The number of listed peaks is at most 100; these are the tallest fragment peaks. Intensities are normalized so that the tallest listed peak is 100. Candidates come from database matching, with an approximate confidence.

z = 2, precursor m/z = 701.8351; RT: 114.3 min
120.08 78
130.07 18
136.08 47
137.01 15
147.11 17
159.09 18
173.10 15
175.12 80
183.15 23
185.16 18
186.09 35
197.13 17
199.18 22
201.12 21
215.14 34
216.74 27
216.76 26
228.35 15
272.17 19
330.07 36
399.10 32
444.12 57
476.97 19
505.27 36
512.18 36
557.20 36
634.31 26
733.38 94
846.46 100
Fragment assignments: [(175.12, "y1 +R"), (505.27, "y5"), (634.31, "y6 +E"), (733.38, "y7 +V"), (846.46, "y8 +I"), (330.07, "b3 +C[+39.9949]DA"), (444.12, "b4 +N"), (557.20, "b5 +I"), (186.09, "internal AN")]
Interpretation: C[+39.9949]DANIIVETASAR
Estimated probability: 0.70
Runners-up: anything else 0.30
Neutral mass: 1401.656 Da

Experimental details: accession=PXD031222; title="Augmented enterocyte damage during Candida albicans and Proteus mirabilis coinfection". Organisms in this study: Candida albicans and Proteus mirabilis HI4320. Recorded for this sample: strain: HI4320; medium: KBM cell culture medium; treatment: none (unconditioned medium); time: 5 h. Digestion was done with trypsin. Instrument used: Q Exactive HF.